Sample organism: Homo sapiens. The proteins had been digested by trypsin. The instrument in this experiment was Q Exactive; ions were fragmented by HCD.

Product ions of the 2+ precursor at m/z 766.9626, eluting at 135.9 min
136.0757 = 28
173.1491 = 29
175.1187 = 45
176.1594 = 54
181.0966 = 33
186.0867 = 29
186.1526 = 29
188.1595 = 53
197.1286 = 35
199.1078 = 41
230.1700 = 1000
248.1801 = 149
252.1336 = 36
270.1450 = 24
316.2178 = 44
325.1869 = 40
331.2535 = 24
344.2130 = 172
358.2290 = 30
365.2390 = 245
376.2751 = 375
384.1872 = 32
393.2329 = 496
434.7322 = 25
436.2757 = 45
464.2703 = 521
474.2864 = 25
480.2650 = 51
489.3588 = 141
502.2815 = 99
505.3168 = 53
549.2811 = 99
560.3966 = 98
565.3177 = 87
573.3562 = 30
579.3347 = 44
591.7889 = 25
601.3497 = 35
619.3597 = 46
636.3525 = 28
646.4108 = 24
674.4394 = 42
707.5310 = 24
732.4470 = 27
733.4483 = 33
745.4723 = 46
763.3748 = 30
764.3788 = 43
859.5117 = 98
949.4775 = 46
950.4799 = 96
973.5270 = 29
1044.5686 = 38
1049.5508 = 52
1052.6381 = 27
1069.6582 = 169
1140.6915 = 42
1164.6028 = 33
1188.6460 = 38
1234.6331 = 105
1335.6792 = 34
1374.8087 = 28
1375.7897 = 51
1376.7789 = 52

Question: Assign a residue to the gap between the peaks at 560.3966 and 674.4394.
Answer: A residue mass of 114.0429, that of asparagine (N), matches the observed gap of 114.0428.

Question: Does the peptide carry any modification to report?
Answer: Yes. Modification entry: a TMT 6/10/11-plex tag on the N-terminus and a TMT 6/10/11-plex tag on K10.

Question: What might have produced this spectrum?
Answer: {"[+229.1629]-YAPINANAIK[+229.1629]": 0.99}

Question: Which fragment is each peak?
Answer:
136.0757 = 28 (imm(Y))
173.1491 = 29 (none)
175.1187 = 45 (none)
176.1594 = 54 (none)
181.0966 = 33 (none)
186.0867 = 29 (internal-NA)
186.1526 = 29 (none)
188.1595 = 53 (none)
197.1286 = 35 (none)
199.1078 = 41 (none)
230.1700 = 1000 (cleaved tag)
248.1801 = 149 (none)
252.1336 = 36 (none)
270.1450 = 24 (none)
316.2178 = 44 (none)
325.1869 = 40 (internal-PIN)
331.2535 = 24 (none)
344.2130 = 172 (none)
358.2290 = 30 (none)
365.2390 = 245 (a1)
376.2751 = 375 (y1)
384.1872 = 32 (none)
393.2329 = 496 (b1)
434.7322 = 25 (none)
436.2757 = 45 (a2)
464.2703 = 521 (b2)
474.2864 = 25 (none)
480.2650 = 51 (none)
489.3588 = 141 (y2)
502.2815 = 99 (none)
505.3168 = 53 (none)
549.2811 = 99 (none)
560.3966 = 98 (y3)
565.3177 = 87 (none)
573.3562 = 30 (none)
579.3347 = 44 (none)
591.7889 = 25 (none)
601.3497 = 35 (none)
619.3597 = 46 (none)
636.3525 = 28 (none)
646.4108 = 24 (none)
674.4394 = 42 (y4)
707.5310 = 24 (none)
732.4470 = 27 (none)
733.4483 = 33 (none)
745.4723 = 46 (y5)
763.3748 = 30 (none)
764.3788 = 43 (none)
859.5117 = 98 (y6)
949.4775 = 46 (none)
950.4799 = 96 (none)
973.5270 = 29 (b7)
1044.5686 = 38 (b8)
1049.5508 = 52 (none)
1052.6381 = 27 (y8-NH3)
1069.6582 = 169 (y8)
1140.6915 = 42 (y9)
1164.6028 = 33 (none)
1188.6460 = 38 (none)
1234.6331 = 105 (none)
1335.6792 = 34 (none)
1374.8087 = 28 (none)
1375.7897 = 51 (none)
1376.7789 = 52 (none)

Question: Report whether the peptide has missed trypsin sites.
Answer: No site was missed.

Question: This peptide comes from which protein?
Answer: Metastasis-associated protein MTA2 (MTA2, O94776), residues 483 to 492.